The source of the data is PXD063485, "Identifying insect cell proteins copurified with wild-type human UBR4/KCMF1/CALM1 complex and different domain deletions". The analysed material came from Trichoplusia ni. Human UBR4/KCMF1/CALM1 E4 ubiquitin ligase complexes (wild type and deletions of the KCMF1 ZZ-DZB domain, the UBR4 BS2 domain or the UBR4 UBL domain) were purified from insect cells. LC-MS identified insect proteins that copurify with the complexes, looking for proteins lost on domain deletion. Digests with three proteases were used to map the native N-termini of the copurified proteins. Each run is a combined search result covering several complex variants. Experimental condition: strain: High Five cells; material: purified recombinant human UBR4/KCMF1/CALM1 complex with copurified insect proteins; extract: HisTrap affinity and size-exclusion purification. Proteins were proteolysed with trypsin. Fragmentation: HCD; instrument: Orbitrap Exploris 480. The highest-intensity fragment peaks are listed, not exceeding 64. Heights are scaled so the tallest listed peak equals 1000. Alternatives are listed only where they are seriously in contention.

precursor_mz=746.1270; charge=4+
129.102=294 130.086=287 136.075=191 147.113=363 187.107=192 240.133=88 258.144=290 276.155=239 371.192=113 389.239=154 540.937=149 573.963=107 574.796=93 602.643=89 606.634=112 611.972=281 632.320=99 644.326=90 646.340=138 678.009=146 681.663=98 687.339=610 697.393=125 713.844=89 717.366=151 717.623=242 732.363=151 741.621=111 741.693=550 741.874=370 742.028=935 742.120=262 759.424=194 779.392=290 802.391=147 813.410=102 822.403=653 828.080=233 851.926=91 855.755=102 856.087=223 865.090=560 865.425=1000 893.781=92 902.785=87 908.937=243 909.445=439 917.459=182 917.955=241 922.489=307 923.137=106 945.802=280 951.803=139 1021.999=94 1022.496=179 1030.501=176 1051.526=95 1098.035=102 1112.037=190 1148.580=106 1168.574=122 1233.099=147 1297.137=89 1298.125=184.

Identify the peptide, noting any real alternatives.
{"DVIEERHRHRYEVNPEYIEQLEK": "99%"}

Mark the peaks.
129.10 → y_1-H2O
130.09 → y_1-NH3
136.08 → immonium Y
147.11 → y_1
187.11 → a_2
258.14 → y_2-H2O
276.16 → y_2
371.19 → internal-IEQ
389.24 → y_3
540.94 → b_12+++
573.96 → b_13+++
574.80 → y_9++
611.97 → b_14+++
644.33 → b_15+++
646.34 → y_5
687.34 → b_16+++
717.37 → y_22++++
717.62 → y_22++++ M+1
741.62 → precursor-H2O++++
741.69 → b_17+++
741.87 → precursor-NH3++++
742.03 → b_17+++ M+1
742.12 → precursor-NH3++++ M+1
759.42 → y_6
779.39 → b_18+++
802.39 → b_12-NH3++
822.40 → b_19+++
851.93 → b_13-NH3++
865.09 → b_20+++
865.43 → b_20+++ M+1
902.79 → b_21+++
908.94 → b_14-NH3++
909.45 → b_14-NH3++ M+1
917.46 → b_14++
917.96 → b_14++ M+1
922.49 → y_7
923.14 → y_21+++
945.80 → b_22+++
1022.00 → b_16-NH3++
1022.50 → b_16-NH3++ M+1
1030.50 → b_16++
1051.53 → y_8
1112.04 → b_17++
1148.58 → y_9
1168.57 → b_18++
1233.10 → b_19++
1297.14 → b_20++